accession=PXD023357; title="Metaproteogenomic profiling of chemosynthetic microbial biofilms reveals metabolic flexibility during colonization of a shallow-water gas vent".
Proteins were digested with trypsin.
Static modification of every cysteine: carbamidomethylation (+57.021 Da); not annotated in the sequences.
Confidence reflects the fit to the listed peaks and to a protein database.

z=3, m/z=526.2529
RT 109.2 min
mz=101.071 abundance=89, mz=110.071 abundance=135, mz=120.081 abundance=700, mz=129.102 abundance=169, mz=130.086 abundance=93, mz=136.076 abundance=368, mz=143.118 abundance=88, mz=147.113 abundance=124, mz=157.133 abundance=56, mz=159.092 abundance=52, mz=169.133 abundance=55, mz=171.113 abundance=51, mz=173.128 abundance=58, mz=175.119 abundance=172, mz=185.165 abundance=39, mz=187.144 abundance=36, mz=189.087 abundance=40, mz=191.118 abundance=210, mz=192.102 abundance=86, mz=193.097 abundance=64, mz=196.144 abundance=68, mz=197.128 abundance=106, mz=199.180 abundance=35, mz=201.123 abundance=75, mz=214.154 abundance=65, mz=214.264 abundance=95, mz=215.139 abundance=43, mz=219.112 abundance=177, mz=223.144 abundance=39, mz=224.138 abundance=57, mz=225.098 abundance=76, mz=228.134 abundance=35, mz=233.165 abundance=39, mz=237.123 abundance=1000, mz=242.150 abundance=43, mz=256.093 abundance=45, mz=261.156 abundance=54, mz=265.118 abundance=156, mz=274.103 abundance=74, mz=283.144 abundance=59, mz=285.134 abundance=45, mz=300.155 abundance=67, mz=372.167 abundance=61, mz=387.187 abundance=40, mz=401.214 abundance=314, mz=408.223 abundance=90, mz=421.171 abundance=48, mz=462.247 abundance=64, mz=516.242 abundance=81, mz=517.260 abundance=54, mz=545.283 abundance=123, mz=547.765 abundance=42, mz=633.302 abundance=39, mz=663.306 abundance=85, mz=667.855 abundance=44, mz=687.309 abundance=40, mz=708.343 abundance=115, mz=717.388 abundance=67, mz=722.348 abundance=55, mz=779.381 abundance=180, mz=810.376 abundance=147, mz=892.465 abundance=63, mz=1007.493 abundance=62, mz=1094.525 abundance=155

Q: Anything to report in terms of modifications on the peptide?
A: The answer is no.

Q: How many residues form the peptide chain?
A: It contains 13 residues.

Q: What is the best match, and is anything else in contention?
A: TYFASDIAYHFNK - 99%

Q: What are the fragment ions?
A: 110.071 is immonium H, 120.081 is immonium F, 129.102 is y1-H2O, 130.086 is y1-NH3, 136.076 is immonium Y, 147.113 is y1, 191.118 is FA-CO internal, 219.112 is FA internal, 237.123 is a2, 256.093 is ASD-H2O internal, 261.156 is y2, 265.118 is b2, 274.103 is ASD internal, 285.134 is HF internal, 300.155 is DIA internal, 372.167 is AYH internal, 387.187 is ASDI internal, 408.223 is y3, 421.171 is FASD internal, 545.283 is y4, 547.765 is y9++, 708.343 is y5, 779.381 is y6, 892.465 is y7, 1007.493 is y8, 1094.525 is y9
Likely co-fragmented peptide: QLFFDPER [z=2] - 175.119 is y1, 242.150 is b2, 401.214 is y3, 516.242 is y4, 663.306 is y5, 810.376 is y6